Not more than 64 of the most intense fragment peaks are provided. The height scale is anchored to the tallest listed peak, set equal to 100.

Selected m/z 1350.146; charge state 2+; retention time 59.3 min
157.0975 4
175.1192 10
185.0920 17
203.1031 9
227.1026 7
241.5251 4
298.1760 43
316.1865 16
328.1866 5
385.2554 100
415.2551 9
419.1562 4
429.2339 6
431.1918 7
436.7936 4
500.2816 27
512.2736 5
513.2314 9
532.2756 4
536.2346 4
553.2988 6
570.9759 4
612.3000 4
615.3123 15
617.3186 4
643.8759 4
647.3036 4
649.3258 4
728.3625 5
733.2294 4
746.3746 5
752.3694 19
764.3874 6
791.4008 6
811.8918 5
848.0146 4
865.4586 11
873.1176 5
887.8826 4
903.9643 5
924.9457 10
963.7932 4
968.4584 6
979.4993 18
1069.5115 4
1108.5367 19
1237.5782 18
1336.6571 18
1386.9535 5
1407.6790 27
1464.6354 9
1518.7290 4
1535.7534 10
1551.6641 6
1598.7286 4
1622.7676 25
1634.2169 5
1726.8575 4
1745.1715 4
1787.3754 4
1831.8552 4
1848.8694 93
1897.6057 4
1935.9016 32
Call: TTLVDSFSPESQAVEENIHDDPIR
Conf.: 99%
PTMs: none
Calculated monoisotopic mass: 2698.2722 Da
Share of listed intensity explained: 82%
Backbone bonds with an ion: 19 of 23
Neutral mass: 2698.277 Da
Residues whose order the peaks leave open: D5-S6, P9-E10, P22-I23
Interpreted peaks:
157.0975 4 none
175.1192 10 y1
185.0920 17 b2-H2O
203.1031 9 b2
227.1026 7 int PE
241.5251 4 none
298.1760 43 b3-H2O
316.1865 16 b3
328.1866 5 int LVD
385.2554 100 y3
415.2551 9 b4
419.1562 4 none
429.2339 6 int TLVD
431.1918 7 none
436.7936 4 none
500.2816 27 y4
512.2736 5 b5-H2O
513.2314 9 int PESQA
532.2756 4 none
536.2346 4 none
553.2988 6 none
570.9759 4 none
612.3000 4 int PESQAV
615.3123 15 y5
617.3186 4 b6
643.8759 4 none
647.3036 4 none
649.3258 4 none
728.3625 5 none
733.2294 4 none
746.3746 5 b7-H2O
752.3694 19 y6
764.3874 6 b7
791.4008 6 none
811.8918 5 y14(2+)
848.0146 4 none
865.4586 11 y7
873.1176 5 none
887.8826 4 none
903.9643 5 none
924.9457 10 y16(2+)
963.7932 4 none
968.4584 6 y17(2+)
979.4993 18 y8
1069.5115 4 none
1108.5367 19 y9
1237.5782 18 y10
1336.6571 18 y11
1386.9535 5 none
1407.6790 27 y12
1464.6354 9 none
1518.7290 4 y13-NH3
1535.7534 10 y13
1551.6641 6 none
1598.7286 4 none
1622.7676 25 y14
1634.2169 5 none
1726.8575 4 none
1745.1715 4 none
1787.3754 4 none
1831.8552 4 y16-NH3
1848.8694 93 y16
1897.6057 4 none
1935.9016 32 y17

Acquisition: This sample is of Homo sapiens origin. Sample details: clinical group: histologically normal; time: adult; material: CD4+ T cells; extract: basic reversed-phase peptide fractionation; method: basic reversed-phase fractionation, LTQ Orbitrap Elite; fraction: 16. Protease: trypsin. Fragmentation mode: HCD.